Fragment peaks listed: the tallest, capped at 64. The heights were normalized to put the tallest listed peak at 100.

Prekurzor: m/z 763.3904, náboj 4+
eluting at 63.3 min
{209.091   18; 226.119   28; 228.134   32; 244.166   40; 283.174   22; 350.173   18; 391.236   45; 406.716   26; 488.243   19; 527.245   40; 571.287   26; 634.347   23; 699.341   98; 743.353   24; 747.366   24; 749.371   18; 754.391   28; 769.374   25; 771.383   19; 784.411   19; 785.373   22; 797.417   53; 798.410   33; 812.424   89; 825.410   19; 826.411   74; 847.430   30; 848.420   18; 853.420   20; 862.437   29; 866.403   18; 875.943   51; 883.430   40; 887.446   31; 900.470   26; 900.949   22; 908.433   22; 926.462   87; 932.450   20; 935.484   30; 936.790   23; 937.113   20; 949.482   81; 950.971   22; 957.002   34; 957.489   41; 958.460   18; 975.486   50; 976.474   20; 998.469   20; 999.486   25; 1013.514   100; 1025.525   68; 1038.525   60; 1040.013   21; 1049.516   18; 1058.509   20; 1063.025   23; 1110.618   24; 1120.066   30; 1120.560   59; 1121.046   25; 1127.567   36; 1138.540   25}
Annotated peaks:
  228.134 internal QV
  244.166 y2
  350.173 b6²⁺
  391.236 y3
  406.716 b7²⁺
  488.243 b8²⁺
  527.245 internal YYLS
  571.287 b5
  634.347 y5
  699.341 b6
  797.417 y6
  812.424 b7
  847.430 b14²⁺
  848.420 y14-NH3²⁺
  875.943 b15²⁺
  887.446 b22³⁺
  900.470 y15²⁺
  908.433 y7-H2O
  926.462 y7
  949.482 b16²⁺
  957.002 y16²⁺
  957.489 b8-H2O
  958.460 b8-NH3
  975.486 b8
  1013.514 b17²⁺
  1025.525 y8
  1038.525 y17²⁺
  1063.025 b18²⁺
  1120.066 y18²⁺
  1120.560 b9-H2O
  1127.567 b19²⁺
  1138.540 b9
What it could be:
  TRPSEQLYYLSRAQGFQVEYKDFPK	0.99
Mods: none; Chemical formula: C140H208N36O41; Intensity explained: 64%; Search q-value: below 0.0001; From protein: Double-stranded RNA-binding protein Staufen homolog 1 (Stau1, Q9Z108); Protein's organism: Mus musculus; Residues the ladder does not order: T1-E5, S11-Q14, K21-D22, P24-K25

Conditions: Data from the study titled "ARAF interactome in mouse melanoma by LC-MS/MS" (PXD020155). The sample derives from Mus musculus. Recorded for this sample: strain: NRAS-mutated mouse melanoma cells; material: cultured melanoma cells; medium: HAM F-12 with 10% fetal bovine serum; extract: anti-ARAF immunoprecipitation, on-bead tryptic digest. Protease for the digest: trypsin. Instrument used: Q Exactive HF-X. Fragmentation used: HCD.